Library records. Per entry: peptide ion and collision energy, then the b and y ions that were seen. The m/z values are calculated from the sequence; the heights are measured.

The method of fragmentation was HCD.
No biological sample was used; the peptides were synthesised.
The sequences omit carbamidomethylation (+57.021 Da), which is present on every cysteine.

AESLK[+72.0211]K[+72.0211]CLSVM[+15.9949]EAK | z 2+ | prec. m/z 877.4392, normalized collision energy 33
201.0870 / 100.0 = b2
288.1190 / 99.5 = b3
680.3284 / 85.8 = y6
147.1128 / 83.1 = y1
218.1499 / 72.4 = y2
494.2279 / 64.8 = y4
793.4124 / 60.3 = y7
593.2963 / 46.5 = y5
401.2031 / 36.9 = b4

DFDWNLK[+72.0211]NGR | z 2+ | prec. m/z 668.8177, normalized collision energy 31
773.4265 / 100.0 = y6
175.1190 / 95.1 = y1
546.2994 / 91.5 = y4
346.1833 / 72.3 = y3
263.1026 / 66.2 = b2
1074.5327 / 66.2 = y8
378.1296 / 63.4 = b3
232.1404 / 55.2 = y2
959.5057 / 49.9 = y7
659.3835 / 37.3 = y5
564.2089 / 16.2 = b4
791.3359 / 14.2 = b6
678.2518 / 8.4 = b5

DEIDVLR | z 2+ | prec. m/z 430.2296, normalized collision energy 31
502.2984 / 100.0 = y4
615.3824 / 96.8 = y5
245.0768 / 71.9 = b2
387.2714 / 35.7 = y3
175.1190 / 29.4 = y1
288.2030 / 19.9 = y2
308.1949 / 3.7 = y5++
473.1878 / 2.2 = b4
358.1609 / 1.8 = b3
744.4250 / 1.7 = y6
251.6528 / 0.2 = y4++

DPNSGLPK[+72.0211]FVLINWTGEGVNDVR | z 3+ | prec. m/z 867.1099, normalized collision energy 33
946.4589 / 100.0 = y9
274.1874 / 98.9 = y2
845.4112 / 94.3 = y8
1246.5811 / 76.4 = y11
175.1190 / 76.1 = y1
584.2675 / 63.6 = b6
659.3471 / 50.0 = y6
1132.5382 / 38.8 = y10
881.4363 / 37.5 = b8
1028.5048 / 33.0 = b9
441.2218 / 27.1 = b8++
1127.5731 / 26.6 = b10
564.2902 / 16.4 = b10++
1359.6652 / 15.8 = y12
213.0870 / 15.6 = b2
788.3897 / 15.4 = y7
1472.7493 / 12.9 = y13
471.1834 / 12.9 = b5
389.2143 / 12.4 = y3
1240.6572 / 11.7 = b11
514.7560 / 11.3 = b9++
503.2572 / 10.9 = y4
195.1108 / 4.4 = y3++

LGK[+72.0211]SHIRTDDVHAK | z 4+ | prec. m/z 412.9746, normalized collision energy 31
512.6024 / 100.0 = y13+++
147.1128 / 85.3 = y1
639.8311 / 68.5 = y11++
493.5952 / 47.6 = y12+++
218.1499 / 26.8 = y2
527.7856 / 20.9 = y9++
598.3069 / 20.7 = b10++
355.2088 / 15.1 = y3
227.6423 / 13.4 = y4++
399.2070 / 13.3 = b10+++
483.2800 / 12.5 = b8++
501.5952 / 12.3 = b13+++
171.1128 / 12.0 = b2
178.1080 / 11.0 = y3++
426.8898 / 8.4 = y11+++
596.3151 / 7.5 = y10++
785.3788 / 6.5 = y7
595.3198 / 5.0 = b5
477.9161 / 4.7 = b12+++
371.2289 / 4.2 = b3
186.1181 / 2.5 = b3++
647.8411 / 2.1 = b11++
285.1557 / 1.8 = y5++
569.3042 / 0.8 = y5

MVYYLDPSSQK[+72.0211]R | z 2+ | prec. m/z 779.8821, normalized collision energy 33
774.4105 / 100.0 = y6
231.1162 / 39.1 = b2
175.1190 / 30.2 = y1
394.1795 / 20.0 = b3
889.4374 / 19.4 = y7
1002.5214 / 12.4 = y8
1165.5848 / 6.1 = y9
677.3577 / 4.1 = y5
1328.6481 / 3.5 = y10
503.2936 / 3.5 = y3
387.7089 / 3.2 = y6++
590.3256 / 2.9 = y4
557.2429 / 2.6 = b4
375.2350 / 2.3 = y2

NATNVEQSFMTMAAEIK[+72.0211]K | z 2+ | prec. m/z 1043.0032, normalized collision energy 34
347.2289 / 100.0 = y2
186.0873 / 64.2 = b2
460.3130 / 51.8 = y3
147.1128 / 39.4 = y1
660.3926 / 37.3 = y5
731.4298 / 37.1 = y6
500.2463 / 29.7 = b5
589.3555 / 25.0 = y4
963.5179 / 22.2 = y8
287.1350 / 21.3 = b3
862.4703 / 20.4 = y7
985.9818 / 19.9 = y17++
1328.6588 / 18.0 = y11

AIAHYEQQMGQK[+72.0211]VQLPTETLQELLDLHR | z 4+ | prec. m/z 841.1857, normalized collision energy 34
782.9201 / 100.0 = y13++
1564.8330 / 97.2 = y13
941.4476 / 66.9 = b8
895.4996 / 58.7 = y7
1023.5582 / 55.3 = y8
1257.5681 / 52.2 = b11
729.3457 / 47.6 = b12++
425.2619 / 45.1 = y3
540.2889 / 37.6 = y4
766.4570 / 37.3 = y6
1136.6422 / 36.5 = y9
653.3729 / 35.7 = y5
813.3890 / 35.7 = b7
175.1190 / 34.4 = y1
839.4622 / 33.5 = y14++
1072.4880 / 30.8 = b9
1237.6899 / 29.5 = y10
685.3304 / 28.7 = b6
1129.5095 / 22.3 = b10
556.2878 / 18.0 = b5
393.2245 / 17.3 = b4
312.1779 / 16.5 = y2
1366.7325 / 16.5 = y11
1467.7802 / 15.0 = y12
407.1981 / 13.1 = b7++
1677.9170 / 11.9 = y14
953.0256 / 10.8 = y16++
903.4915 / 10.5 = y15++
471.2274 / 10.2 = b8++
1457.6842 / 8.7 = b12
185.1284 / 8.4 = b2
734.3937 / 5.7 = y12++
536.7477 / 4.9 = b9++
683.8699 / 4.9 = y11++
619.3486 / 4.4 = y10++
299.1714 / 4.2 = y7+++
1556.7526 / 3.8 = b13
522.2825 / 2.8 = y13+++
1805.9756 / 2.7 = y15
842.9092 / 2.6 = b14++
899.4512 / 2.5 = b15++
256.1656 / 2.2 = b3

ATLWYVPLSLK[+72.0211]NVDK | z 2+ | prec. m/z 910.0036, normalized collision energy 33
1085.6201 / 100.0 = y9
1184.6885 / 19.6 = y10
675.3672 / 14.6 = y5
1347.7518 / 13.7 = y11
875.4833 / 13.6 = y7
472.2554 / 13.1 = b4
475.2511 / 11.5 = y4
635.3188 / 7.6 = b5
286.1761 / 6.1 = b3
788.4512 / 5.8 = y6
262.1397 / 4.5 = y2
173.0921 / 4.2 = b2
988.5673 / 4.0 = y8
734.3872 / 3.1 = b6
147.1128 / 2.5 = y1
543.3137 / 2.5 = y9++
1533.8312 / 2.0 = y12
361.2082 / 1.7 = y3
874.4851 / 0.7 = y14++
438.2453 / 0.6 = y7++

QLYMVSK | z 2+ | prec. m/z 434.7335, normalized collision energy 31
234.1448 / 100.0 = y2
627.3171 / 57.0 = y5
333.2133 / 52.4 = y3
464.2537 / 45.7 = y4
147.1128 / 42.3 = y1
314.1622 / 10.1 = y5++
740.4011 / 10.0 = y6
242.1499 / 3.9 = b2
405.2133 / 3.5 = b3
722.3542 / 2.2 = b6
370.7042 / 1.3 = y6++
232.6305 / 1.1 = y4++
536.2537 / 0.4 = b4